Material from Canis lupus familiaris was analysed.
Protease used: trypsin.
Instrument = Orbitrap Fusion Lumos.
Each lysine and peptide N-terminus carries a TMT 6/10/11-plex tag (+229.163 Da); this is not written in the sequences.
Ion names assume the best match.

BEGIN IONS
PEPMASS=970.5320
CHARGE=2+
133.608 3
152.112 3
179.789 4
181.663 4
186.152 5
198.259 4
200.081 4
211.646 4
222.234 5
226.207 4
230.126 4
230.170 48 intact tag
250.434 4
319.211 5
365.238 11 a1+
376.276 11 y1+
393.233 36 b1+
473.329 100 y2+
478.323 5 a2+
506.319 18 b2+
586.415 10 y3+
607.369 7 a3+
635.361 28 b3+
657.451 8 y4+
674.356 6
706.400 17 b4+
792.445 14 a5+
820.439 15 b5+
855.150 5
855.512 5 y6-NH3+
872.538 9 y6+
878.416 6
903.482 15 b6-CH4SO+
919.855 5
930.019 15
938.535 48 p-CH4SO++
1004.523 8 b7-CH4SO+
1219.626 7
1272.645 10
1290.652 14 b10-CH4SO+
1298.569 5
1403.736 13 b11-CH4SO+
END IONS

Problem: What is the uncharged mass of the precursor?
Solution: 1939.049 Da, i.e. (m/z − 1.00728) × 2.

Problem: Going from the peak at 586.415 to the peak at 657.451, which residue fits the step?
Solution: gap=71.036; residue=alanine (A); residue mass=71.037

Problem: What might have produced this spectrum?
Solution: YLEANM[+15.9949]TQSALPK
Estimated probability: 0.99
Other contenders: none

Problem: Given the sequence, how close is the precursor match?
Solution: The deviation from the calculated m/z of 970.5318 is +0.2 ppm.